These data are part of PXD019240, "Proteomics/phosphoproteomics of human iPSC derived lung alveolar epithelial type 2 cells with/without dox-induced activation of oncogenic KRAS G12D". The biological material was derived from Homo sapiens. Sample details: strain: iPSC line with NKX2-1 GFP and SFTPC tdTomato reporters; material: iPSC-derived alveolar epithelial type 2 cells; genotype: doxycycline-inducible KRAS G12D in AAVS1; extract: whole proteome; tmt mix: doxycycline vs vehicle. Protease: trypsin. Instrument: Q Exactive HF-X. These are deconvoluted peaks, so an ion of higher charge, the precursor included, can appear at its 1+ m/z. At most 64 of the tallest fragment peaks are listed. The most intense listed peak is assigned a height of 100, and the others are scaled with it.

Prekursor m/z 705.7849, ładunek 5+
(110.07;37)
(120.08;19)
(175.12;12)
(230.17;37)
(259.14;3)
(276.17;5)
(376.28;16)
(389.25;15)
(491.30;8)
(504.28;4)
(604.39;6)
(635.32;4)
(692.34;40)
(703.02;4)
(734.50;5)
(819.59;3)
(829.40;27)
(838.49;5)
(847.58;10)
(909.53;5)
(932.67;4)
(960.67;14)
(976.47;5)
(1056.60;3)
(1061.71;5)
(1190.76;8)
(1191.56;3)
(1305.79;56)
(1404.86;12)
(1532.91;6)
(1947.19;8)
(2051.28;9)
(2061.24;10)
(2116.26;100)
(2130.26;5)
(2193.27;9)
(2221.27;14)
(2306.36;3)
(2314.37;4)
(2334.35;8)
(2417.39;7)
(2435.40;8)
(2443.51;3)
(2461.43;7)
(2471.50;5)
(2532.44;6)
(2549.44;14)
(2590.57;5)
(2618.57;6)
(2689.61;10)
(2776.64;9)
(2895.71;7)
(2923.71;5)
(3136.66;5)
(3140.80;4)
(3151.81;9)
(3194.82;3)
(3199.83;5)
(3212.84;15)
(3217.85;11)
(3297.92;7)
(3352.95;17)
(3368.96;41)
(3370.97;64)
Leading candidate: [TMT6plex]-FK[TMT6plex]LITEDVQGK[TMT6plex]NC[Carbamidomethyl]LTNFHGMDLTR (secure, 99%)
Modifications: a TMT 6/10/11-plex tag on the N-terminus, a TMT 6/10/11-plex tag on K2, a TMT 6/10/11-plex tag on K11 and carbamidomethylation on C13; Chemical formula: C147[13C]12H257N38[15N]3O44S2; Matched intensity: 51%; Backbone bonds with an ion: 21 of 23; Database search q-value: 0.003; From protein: Small ribosomal subunit protein eS1 (RPS3A, P61247); Protein positions: 84-107; Order not fixed by the main ion series: F1-K2, G10-K11
Matched peaks: y1 = 175.12 | y2 = 276.17 | y3 = 389.25 | y4 = 504.28 | y5 = 635.32 | y6 = 692.34 | y7 = 829.40 | y8 = 976.47 | y10 = 1191.56 | b2 = 734.50 | b3 = 847.58 | b4 = 960.67 | b5 = 1061.71 | b6 = 1190.76 | b7 = 1305.79 | b8 = 1404.86 | b9 = 1532.91 | b11 = 1947.19 | b12 = 2061.24 | b13 = 2221.27 | b14 = 2334.35 | b15 = 2435.40 | b16 = 2549.44 | b21 = 3136.66 | y2-NH3 = 259.14 | b15-H2O = 2417.39 | a3 = 819.59 | a4 = 932.67 | a13 = 2193.27 | a14 = 2306.36 | immonium H = 110.07 | immonium F = 120.08 | tag ion = 230.17